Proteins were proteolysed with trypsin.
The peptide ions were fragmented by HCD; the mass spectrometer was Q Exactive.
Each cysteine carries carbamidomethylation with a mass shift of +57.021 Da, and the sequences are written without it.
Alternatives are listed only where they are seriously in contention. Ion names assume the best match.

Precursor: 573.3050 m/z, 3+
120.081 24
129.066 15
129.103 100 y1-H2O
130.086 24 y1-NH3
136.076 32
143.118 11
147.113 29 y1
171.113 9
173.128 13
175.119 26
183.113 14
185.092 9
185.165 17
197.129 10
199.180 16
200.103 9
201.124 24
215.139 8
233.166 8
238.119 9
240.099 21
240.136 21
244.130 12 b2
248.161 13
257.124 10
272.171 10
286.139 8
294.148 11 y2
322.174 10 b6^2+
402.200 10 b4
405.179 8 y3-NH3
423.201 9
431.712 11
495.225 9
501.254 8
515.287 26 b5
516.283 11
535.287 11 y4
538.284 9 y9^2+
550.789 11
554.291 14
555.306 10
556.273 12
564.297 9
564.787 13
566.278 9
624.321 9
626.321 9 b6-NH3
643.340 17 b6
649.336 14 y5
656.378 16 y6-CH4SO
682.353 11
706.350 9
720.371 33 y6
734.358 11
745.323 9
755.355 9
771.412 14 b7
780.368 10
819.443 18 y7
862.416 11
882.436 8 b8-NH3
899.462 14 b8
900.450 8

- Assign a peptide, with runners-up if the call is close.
  KDSAIQQQVANLQM(+15.99)K (99%)